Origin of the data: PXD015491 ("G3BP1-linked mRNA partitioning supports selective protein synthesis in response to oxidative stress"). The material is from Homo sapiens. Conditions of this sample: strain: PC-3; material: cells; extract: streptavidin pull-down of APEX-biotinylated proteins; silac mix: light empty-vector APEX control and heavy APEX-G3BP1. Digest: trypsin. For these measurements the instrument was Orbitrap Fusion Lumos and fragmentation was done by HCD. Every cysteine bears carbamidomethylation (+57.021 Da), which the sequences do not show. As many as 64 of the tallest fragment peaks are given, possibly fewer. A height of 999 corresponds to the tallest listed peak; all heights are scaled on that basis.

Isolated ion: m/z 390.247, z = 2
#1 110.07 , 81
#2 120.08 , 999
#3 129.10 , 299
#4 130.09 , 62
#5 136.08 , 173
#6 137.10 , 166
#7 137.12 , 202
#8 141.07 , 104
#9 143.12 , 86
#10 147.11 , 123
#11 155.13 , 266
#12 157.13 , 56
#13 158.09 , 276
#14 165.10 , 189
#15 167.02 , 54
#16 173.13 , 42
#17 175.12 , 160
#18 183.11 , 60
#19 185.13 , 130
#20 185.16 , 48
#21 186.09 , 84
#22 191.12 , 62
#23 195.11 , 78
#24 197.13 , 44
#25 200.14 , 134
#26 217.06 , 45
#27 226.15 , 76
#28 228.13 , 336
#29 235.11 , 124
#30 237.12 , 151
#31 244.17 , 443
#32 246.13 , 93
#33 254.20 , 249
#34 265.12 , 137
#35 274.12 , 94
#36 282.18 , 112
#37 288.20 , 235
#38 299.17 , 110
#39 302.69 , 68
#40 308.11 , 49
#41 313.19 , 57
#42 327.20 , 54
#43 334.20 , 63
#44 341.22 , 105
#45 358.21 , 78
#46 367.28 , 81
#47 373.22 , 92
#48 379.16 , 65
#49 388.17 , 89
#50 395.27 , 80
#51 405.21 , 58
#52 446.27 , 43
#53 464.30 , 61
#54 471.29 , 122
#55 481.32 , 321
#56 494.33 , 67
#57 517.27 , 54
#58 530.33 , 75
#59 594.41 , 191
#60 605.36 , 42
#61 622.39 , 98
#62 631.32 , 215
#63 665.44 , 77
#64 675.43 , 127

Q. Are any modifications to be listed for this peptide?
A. The answer is yes: a heavy SILAC label on K7.

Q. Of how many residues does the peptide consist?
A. The peptide has 7 residues.

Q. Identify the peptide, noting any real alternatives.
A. NALNIVK(+8.01) (99%)

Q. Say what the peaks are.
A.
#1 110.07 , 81 unassigned
#2 120.08 , 999 unassigned
#3 129.10 , 299 unassigned
#4 130.09 , 62 unassigned
#5 136.08 , 173 unassigned
#6 137.10 , 166 unassigned
#7 137.12 , 202 y1-H2O
#8 141.07 , 104 unassigned
#9 143.12 , 86 unassigned
#10 147.11 , 123 unassigned
#11 155.13 , 266 y1
#12 157.13 , 56 unassigned
#13 158.09 , 276 a2
#14 165.10 , 189 unassigned
#15 167.02 , 54 unassigned
#16 173.13 , 42 unassigned
#17 175.12 , 160 unassigned
#18 183.11 , 60 unassigned
#19 185.13 , 130 unassigned
#20 185.16 , 48 unassigned
#21 186.09 , 84 b2
#22 191.12 , 62 unassigned
#23 195.11 , 78 unassigned
#24 197.13 , 44 unassigned
#25 200.14 , 134 unassigned
#26 217.06 , 45 unassigned
#27 226.15 , 76 unassigned
#28 228.13 , 336 unassigned
#29 235.11 , 124 unassigned
#30 237.12 , 151 unassigned
#31 244.17 , 443 unassigned
#32 246.13 , 93 unassigned
#33 254.20 , 249 y2
#34 265.12 , 137 unassigned
#35 274.12 , 94 unassigned
#36 282.18 , 112 unassigned
#37 288.20 , 235 unassigned
#38 299.17 , 110 b3
#39 302.69 , 68 unassigned
#40 308.11 , 49 unassigned
#41 313.19 , 57 unassigned
#42 327.20 , 54 unassigned
#43 334.20 , 63 unassigned
#44 341.22 , 105 unassigned
#45 358.21 , 78 unassigned
#46 367.28 , 81 y3
#47 373.22 , 92 unassigned
#48 379.16 , 65 unassigned
#49 388.17 , 89 unassigned
#50 395.27 , 80 unassigned
#51 405.21 , 58 unassigned
#52 446.27 , 43 unassigned
#53 464.30 , 61 y4-NH3
#54 471.29 , 122 unassigned
#55 481.32 , 321 y4
#56 494.33 , 67 unassigned
#57 517.27 , 54 unassigned
#58 530.33 , 75 unassigned
#59 594.41 , 191 y5
#60 605.36 , 42 unassigned
#61 622.39 , 98 unassigned
#62 631.32 , 215 unassigned
#63 665.44 , 77 y6
#64 675.43 , 127 unassigned

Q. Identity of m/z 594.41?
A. The ion observed at m/z 594.41 is y5. It represents the last 5 residues (LNIVK), charge 1+.

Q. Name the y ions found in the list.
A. y1, y2, y3, y4, y5 and y6.